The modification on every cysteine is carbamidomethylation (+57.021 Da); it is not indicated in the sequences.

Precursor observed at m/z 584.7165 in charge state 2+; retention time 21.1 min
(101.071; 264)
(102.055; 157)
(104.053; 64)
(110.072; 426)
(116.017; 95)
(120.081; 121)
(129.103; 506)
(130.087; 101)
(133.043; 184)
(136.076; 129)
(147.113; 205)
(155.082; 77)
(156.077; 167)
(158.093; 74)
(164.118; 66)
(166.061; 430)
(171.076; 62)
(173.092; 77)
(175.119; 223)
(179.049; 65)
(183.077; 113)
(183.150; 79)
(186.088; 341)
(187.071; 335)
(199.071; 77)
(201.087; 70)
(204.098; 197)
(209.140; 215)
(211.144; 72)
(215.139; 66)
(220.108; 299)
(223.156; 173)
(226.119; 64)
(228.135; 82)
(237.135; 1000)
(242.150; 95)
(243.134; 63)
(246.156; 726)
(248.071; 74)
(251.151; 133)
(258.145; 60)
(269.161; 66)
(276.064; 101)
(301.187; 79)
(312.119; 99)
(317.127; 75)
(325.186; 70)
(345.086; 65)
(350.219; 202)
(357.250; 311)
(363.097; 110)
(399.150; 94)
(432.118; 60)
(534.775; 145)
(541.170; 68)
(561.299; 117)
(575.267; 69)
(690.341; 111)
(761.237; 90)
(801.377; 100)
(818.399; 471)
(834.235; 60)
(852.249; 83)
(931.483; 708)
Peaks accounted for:
204.098 y2 +QG
201.087 b2 +EA
852.249 b7
186.088 y2-H2O
187.071 y2-NH3
183.077 b2-H2O
312.119 b3-H2O
399.150 b4-H2O
834.235 b7-H2O
102.055 a1
173.092 a2
101.071 imm. Q
133.043 imm. C(cam)
Best candidate: EAESCDCLQG (likely, 80%)

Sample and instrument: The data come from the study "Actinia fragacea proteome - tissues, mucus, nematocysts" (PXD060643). Material from Actinia fragacea was analysed. Conditions of this sample: extract: SDT buffer protein extract, trypsin digest. Proteolysis was carried out with trypsin. The spectra come from Q Exactive HF, and fragmentation was by HCD.